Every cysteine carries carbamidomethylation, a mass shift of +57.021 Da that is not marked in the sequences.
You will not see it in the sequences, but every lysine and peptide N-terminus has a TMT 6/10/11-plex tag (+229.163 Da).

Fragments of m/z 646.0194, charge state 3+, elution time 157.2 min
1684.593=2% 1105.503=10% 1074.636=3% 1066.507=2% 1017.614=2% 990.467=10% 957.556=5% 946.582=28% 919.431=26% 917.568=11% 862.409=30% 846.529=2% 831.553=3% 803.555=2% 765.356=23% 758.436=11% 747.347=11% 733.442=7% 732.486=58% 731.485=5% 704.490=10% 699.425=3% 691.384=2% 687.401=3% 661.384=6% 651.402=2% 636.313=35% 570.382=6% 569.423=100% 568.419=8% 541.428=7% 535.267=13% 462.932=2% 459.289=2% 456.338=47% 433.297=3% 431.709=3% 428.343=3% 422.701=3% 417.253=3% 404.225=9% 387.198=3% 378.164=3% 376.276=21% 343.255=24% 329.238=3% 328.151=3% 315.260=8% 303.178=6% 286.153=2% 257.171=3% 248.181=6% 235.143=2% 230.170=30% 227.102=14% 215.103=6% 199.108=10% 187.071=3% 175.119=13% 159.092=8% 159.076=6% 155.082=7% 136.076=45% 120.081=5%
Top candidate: LLLYVDAGPETMTQR, 99%
Modifications: only the fixed ones; Chemical formula: C83[13C]4H143N20[15N]O26S; Theoretical neutral mass: 1935.0338 Da; Precursor error: +1.3 ppm; Intensity explained: 82%; Bond coverage: 14 of 14; From protein: Adenylate kinase isoenzyme 1 (AK1, P00568); Precursor neutral mass: 1935.036 Da; Cleavage: one end was not made by the enzyme
Fragment annotation:
- 569.423: b3
- 732.486: b4
- 456.338: b2
- 136.076: imm(Y)
- 636.313: y5
- 862.409: y7
- 230.170: tag ion
- 946.582: b6
- 919.431: y8
- 343.255: b1
- 765.356: y6
- 227.102: PE internal
- 535.267: y4
- 175.119: y1
- 747.347: y6-H2O
- 199.108: PE-CO internal
- 1105.503: y10
- 990.467: y9
- 704.490: a4
- 404.225: y3
- 315.260: a1
- 155.082: GP internal
- 541.428: a3
- 159.076: DA-CO internal
- 303.178: y2
- 215.103: VD internal
- 422.701: y7-H2O++
- 431.709: y7++
- 328.151: PET internal
- 378.164: YVD internal
- 187.071: DA internal
- 831.553: b5
- 428.343: a2
- 387.198: y3-NH3
- 1074.636: b8
- 803.555: a5
- 286.153: y2-NH3
- 1017.614: b7

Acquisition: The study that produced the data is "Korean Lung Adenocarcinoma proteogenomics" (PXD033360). Organism(s): Homo sapiens. Conditions of this sample: material: lung tissue; clinical group: never-smoker lung adenocarcinoma without EGFR or ALK alteration; extract: tryptic peptides, high-pH reversed-phase fraction, global proteome; fraction: 12. Cleaved with trypsin. Precursors were fragmented using HCD; instrument: Q Exactive.